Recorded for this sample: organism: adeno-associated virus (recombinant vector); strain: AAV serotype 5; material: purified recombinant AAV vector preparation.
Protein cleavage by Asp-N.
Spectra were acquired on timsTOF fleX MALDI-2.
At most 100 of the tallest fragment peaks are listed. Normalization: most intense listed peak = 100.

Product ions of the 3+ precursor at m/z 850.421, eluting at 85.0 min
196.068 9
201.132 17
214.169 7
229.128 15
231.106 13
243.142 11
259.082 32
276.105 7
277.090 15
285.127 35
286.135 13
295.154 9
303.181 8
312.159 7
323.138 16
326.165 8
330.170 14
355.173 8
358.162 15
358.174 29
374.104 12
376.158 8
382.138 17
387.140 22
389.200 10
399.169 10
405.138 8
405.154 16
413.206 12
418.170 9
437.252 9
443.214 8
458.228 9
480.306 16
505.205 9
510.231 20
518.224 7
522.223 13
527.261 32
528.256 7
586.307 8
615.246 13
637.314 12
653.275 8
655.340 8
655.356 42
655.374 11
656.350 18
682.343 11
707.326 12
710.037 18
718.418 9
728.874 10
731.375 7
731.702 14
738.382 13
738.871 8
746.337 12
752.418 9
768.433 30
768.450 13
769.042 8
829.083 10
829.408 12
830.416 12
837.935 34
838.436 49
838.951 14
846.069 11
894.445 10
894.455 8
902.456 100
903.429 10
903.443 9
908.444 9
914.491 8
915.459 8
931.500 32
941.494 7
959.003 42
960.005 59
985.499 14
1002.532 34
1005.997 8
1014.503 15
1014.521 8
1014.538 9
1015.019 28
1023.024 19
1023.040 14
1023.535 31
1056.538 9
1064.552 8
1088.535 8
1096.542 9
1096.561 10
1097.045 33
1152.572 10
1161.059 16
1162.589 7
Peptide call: DLEM[Oxidation]QIESLTEELAYLKKNHE [99%]
Mods: oxidation on M4
Intensity explained: 41%
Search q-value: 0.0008
Measured neutral mass: 2548.241 Da
Stretches of unproven order: D1-L2, S8-L13, N19-E21
Fragment annotation: 330.170 -> a3, 358.162 -> b3, 382.138 -> y3-17, 399.169 -> y3, 443.214 -> internal-EELA, 505.205 -> b4, 510.231 -> y4-17, 518.224 -> internal-LEM[Oxidation]Q, 527.261 -> y4, 615.246 -> b5-18, 655.356 -> y5, 682.343 -> b6-64, 728.874 -> y12-18^2+, 746.337 -> b6, 768.433 -> y6, 829.083 -> precursor-64^3+, 837.935 -> y14^2+, 838.436 -> y14^2+ 13C, 902.456 -> y15^2+, 931.500 -> y7, 959.003 -> y16^2+, 985.499 -> y8-17, 1002.532 -> y8, 1014.521 -> y17-17^2+, 1023.024 -> y17^2+, 1064.552 -> y18-64^2+, 1096.542 -> y18^2+, 1152.572 -> y19-17^2+, 1161.059 -> y19^2+